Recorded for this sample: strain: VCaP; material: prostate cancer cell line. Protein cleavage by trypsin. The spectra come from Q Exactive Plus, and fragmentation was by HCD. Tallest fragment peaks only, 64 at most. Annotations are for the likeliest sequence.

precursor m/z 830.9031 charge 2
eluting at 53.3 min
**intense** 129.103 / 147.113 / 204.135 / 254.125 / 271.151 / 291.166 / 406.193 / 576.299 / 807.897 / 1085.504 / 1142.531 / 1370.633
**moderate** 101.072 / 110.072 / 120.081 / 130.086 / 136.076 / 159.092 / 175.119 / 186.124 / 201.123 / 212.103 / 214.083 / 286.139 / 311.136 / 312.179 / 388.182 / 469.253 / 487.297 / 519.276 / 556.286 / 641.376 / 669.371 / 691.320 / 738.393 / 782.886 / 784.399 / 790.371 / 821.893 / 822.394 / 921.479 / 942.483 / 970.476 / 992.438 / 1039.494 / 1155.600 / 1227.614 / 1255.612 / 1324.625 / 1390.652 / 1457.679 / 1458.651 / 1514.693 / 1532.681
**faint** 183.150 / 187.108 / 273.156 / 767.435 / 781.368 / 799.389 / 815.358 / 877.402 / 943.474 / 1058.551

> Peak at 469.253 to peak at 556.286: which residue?
The step is 87.033; serine (S) has residue mass 87.032 and matches it.

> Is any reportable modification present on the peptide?
Yes. To be listed: formylation on S7.

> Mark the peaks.
147.113 = y1 +K; 204.135 = y2 +G; 291.166 = y3 +S; 406.193 = y4 +D; 519.276 = y5 +L; 576.299 = y6 +G; 691.320 = y7 +D; 877.402 = y8 +W; 992.438 = y9 +S[+27.9949]; 1390.652 = y13; 271.151 = b2 +NR; 469.253 = b4 +PT; 556.286 = b5 +S; 669.371 = b6 +I; 784.399 = b7 +S[+27.9949]; 970.476 = b8 +W; 1085.504 = b9 +D; 1142.531 = b10 +G; 1255.612 = b11 +L; 1370.633 = b12 +D; 1457.679 = b13 +S; 1514.693 = b14 +G; 129.103 = y1-H2O; 130.086 = y1-NH3; 186.124 = y2-H2O; 187.108 = y2-NH3; 273.156 = y3-H2O; 388.182 = y4-H2O; 254.125 = b2-NH3; 641.376 = a6; 942.483 = a8; 1227.614 = a11; 821.893 = parent-H2O++; 822.394 = parent-NH3++; 201.123 = SI internal; 286.139 = PTS internal; 159.092 = immonium W

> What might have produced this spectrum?
* NRPTSIS[+27.9949]WDGLDSGK | good